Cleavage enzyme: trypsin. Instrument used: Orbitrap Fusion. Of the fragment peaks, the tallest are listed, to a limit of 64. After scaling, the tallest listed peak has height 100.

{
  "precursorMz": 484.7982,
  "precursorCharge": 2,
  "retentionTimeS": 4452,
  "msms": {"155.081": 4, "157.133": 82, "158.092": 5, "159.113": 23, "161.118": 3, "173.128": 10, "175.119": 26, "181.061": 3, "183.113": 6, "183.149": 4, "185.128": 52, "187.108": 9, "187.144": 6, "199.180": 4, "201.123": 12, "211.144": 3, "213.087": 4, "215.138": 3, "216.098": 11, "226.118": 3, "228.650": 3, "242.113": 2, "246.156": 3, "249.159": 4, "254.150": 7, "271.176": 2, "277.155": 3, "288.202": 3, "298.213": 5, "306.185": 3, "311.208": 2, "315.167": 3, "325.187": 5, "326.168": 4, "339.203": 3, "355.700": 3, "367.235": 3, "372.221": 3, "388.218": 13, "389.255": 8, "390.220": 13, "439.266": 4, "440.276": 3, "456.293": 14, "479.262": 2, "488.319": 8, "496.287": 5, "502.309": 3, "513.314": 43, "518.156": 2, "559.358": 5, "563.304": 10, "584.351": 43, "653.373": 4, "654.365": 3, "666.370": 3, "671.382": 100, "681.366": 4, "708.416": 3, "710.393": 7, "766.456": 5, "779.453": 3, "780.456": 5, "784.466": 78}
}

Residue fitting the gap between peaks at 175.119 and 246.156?
The peaks are 71.037 apart, matching alanine (A) with residue mass 71.037.

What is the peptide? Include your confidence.
AILSAGPLAR
Probability: 0.99
Also possible: none in contention

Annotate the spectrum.
175.119 y1 | 246.156 y2 | 456.293 y4 | 513.314 y5 | 584.351 y6 | 671.382 y7 | 784.466 y8 | 185.128 b2 | 298.213 b3 | 158.092 y1-17 | 439.266 y4-17 | 496.287 y5-17 | 653.373 y7-18 | 766.456 y8-18 | 440.276 y9-18^2 | 367.235 b4-18 | 157.133 a2 | 155.081 int. GP | 173.128 int. LS-28 | 183.113 int. LS-18 | 183.149 int. PL-28 | 201.123 int. LS | 211.144 int. PL | 216.098 int. SAG | 226.118 int. AGP | 339.203 int. AGPL

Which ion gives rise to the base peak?
You are looking at y7 at m/z 671.382, which corresponds to the last 7 residues (SAGPLAR), charge 1+.

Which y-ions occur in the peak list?
y1, y2, y4, y5, y6, y7 and y8.